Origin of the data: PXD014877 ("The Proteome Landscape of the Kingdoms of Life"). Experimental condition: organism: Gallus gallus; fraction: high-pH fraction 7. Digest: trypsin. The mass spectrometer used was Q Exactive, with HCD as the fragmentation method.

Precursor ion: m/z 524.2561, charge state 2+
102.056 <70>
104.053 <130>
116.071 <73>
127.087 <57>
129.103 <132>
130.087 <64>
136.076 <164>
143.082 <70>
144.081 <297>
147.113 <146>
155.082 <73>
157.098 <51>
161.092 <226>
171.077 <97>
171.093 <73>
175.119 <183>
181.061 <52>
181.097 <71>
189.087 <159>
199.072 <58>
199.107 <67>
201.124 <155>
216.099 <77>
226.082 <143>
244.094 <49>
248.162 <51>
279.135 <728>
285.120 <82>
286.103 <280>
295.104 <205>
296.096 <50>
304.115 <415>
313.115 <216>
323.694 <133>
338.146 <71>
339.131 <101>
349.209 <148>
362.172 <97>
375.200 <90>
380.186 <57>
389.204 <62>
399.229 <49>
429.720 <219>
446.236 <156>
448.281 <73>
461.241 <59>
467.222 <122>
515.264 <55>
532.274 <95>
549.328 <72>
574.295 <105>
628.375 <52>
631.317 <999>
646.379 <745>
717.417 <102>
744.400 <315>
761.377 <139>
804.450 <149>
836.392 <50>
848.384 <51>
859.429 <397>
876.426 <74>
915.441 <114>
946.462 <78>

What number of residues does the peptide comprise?
10 residues in total.

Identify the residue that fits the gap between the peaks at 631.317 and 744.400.
A difference of 113.083 is observed; it matches leucine or isoleucine (L/I), residue mass 113.084.

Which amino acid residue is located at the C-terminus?
R, arginine.

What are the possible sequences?
1. TSDIGQAAER (0.99)

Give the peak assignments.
{"y6": 631.32, "y5-NH3(2+)": 279.14, "b3": 304.12, "y8": 859.43, "y7": 744.40, "b3-H2O": 286.10, "a2": 161.09, "y1": 175.12, "b2": 189.09, "y4": 446.24, "y5": 574.30, "b2-H2O": 171.08, "y3": 375.20, "y9": 946.46, "immonium E": 102.06, "internal AA": 143.08}
Likely co-fragmented peptide: ENSAPTVTTK, 2+, precursor 524.27. Ions: y1 147.11, b2 244.09, y2 248.16, y3 349.21, y4 448.28, y5 549.33, y6 646.38, y7 717.42, y8 804.45